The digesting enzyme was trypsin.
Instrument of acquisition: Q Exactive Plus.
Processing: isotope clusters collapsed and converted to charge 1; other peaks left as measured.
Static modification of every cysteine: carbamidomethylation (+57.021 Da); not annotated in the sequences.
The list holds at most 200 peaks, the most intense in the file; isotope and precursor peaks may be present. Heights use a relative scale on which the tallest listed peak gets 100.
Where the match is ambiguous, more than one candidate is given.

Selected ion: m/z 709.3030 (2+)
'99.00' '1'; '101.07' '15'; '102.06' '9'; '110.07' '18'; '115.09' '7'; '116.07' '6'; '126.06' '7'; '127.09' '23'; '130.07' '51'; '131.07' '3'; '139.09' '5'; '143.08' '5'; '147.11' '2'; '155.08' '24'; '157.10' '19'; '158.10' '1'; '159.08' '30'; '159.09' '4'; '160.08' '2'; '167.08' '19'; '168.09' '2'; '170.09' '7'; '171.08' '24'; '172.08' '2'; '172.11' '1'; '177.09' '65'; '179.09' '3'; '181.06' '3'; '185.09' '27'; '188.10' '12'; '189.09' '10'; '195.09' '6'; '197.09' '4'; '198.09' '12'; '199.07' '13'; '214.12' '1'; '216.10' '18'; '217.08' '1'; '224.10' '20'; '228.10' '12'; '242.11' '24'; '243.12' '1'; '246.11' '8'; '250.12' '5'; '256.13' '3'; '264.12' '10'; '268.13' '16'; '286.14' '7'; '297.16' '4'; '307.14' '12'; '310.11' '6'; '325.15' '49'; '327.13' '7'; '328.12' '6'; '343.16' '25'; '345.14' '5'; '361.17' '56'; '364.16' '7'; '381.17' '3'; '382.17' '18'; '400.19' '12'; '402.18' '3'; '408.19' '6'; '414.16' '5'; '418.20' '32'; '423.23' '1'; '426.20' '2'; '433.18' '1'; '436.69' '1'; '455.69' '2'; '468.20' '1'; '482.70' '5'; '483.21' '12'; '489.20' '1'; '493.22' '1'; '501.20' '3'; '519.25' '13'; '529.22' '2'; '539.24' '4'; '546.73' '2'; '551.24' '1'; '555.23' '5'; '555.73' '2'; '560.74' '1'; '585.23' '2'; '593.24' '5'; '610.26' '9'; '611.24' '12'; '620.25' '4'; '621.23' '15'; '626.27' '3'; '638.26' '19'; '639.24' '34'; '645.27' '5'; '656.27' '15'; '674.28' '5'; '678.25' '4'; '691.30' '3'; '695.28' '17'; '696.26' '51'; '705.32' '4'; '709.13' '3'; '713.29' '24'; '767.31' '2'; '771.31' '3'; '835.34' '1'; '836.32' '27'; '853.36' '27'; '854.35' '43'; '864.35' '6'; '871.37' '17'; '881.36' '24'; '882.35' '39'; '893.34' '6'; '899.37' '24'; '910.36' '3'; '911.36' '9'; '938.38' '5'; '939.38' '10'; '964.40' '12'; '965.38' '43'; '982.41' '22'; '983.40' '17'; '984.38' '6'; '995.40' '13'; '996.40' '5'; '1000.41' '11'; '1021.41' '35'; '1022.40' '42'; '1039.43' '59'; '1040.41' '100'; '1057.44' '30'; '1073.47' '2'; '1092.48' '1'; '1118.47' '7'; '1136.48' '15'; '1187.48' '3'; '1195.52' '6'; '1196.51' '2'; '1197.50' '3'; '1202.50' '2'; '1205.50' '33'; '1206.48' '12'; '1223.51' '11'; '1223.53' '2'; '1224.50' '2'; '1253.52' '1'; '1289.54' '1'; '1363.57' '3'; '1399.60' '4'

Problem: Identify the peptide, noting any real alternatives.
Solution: QSESSHGWTGPSTG
Probability correct: 99%
Next best: none close

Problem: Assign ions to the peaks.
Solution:
a1	101.07
immonium E	102.06
immonium H	110.07
internal GP-CO	127.09
internal GP	155.08
internal PS-CO	157.10
internal PS-CO 13C	158.10
y2-H2O	159.08
immonium W	159.09
y2-H2O 13C	160.08
internal PS-H2O	167.08
internal PS-H2O 13C	168.09
internal ST-H2O	171.08
y2	177.09
internal PS	185.09
a2	188.10
internal ST	189.09
internal HG	195.09
b2-H2O	198.09
b2-NH3	199.07
b2	216.10
internal SE	217.08
internal GPS-H2O	224.10
internal GPS	242.11
internal GPS 13C	243.12
y3-H2O	246.11
internal TGP	256.13
y3	264.12
internal PST-H2O	268.13
internal PST	286.14
b3-H2O	327.13
b3-NH3	328.12
y4-H2O	343.16
b3	345.14
y4	361.17
internal HGW	381.17
y5-H2O	400.19
internal GWTG	402.18
b4-H2O	414.16
y5	418.20
b5-H2O	501.20
y6	519.25
b10++	529.22
b6-H2O	638.26
b6-NH3	639.24
y13++	645.27
b6	656.27
b7-H2O	695.28
b7-NH3	696.26
y7	705.32
b7	713.29
a8	871.37
b8-H2O	881.36
b8-NH3	882.35
b8	899.37
b9-H2O	982.41
b9-NH3	983.40
b9	1000.41
b10-H2O	1039.43
b10-NH3	1040.41
b10	1057.44
y11	1073.47
b11-H2O	1136.48
y12	1202.50
b12-H2O	1223.51
b12-H2O 13C	1224.50
y13	1289.54

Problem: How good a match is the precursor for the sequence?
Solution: The error is +0.6 ppm relative to the theoretical m/z of 709.3026.

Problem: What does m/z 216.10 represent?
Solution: Ion b2 is the peak at m/z 216.10: the first 2 residues (QS), charge 1+.

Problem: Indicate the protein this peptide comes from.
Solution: Filaggrin (FLG, P20930), residues 802 to 815.

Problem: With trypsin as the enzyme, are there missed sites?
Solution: There are none.